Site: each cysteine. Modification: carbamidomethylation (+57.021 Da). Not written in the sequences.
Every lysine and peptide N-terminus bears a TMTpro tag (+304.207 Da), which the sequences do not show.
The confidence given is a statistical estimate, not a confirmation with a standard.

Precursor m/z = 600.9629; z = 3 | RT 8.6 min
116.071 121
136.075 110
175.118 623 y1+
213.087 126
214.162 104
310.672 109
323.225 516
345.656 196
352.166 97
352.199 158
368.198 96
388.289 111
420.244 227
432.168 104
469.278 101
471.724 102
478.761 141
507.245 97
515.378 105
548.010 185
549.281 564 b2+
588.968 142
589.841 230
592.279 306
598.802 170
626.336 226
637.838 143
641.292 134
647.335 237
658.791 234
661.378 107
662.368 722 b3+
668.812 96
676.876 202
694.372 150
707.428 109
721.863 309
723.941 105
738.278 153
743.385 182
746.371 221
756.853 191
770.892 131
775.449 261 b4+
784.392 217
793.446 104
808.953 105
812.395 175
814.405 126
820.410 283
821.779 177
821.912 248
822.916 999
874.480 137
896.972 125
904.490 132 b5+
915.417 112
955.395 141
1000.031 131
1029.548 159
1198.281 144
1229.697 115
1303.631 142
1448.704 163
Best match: EDILENQFMDSR
Est. probability: 90%
Elemental formula: C70[13C]7H122N18[15N]2O27S
Theoretical neutral mass: 1799.8685 Da
Share of listed intensity explained: 18%
Bond coverage: 5 of 11
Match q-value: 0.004
From protein: Glutathione S-transferase Mu 2 (GSTM2, P28161)
Species: Homo sapiens
Order not fixed by the main ion series: E1-D2, N6-S11

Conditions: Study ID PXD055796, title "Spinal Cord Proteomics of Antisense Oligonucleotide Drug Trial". The sample comes from Homo sapiens. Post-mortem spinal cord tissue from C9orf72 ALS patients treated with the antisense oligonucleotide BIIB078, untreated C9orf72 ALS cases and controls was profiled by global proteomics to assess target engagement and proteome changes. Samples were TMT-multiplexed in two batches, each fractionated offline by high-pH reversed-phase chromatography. Sample conditions: run type: fraction series; material: spinal cord tissue; extract: high-pH reversed-phase peptide fraction; fraction: 43. Peptides were generated by digestion with trypsin. Instrument and fragmentation method: Orbitrap Astral, HCD.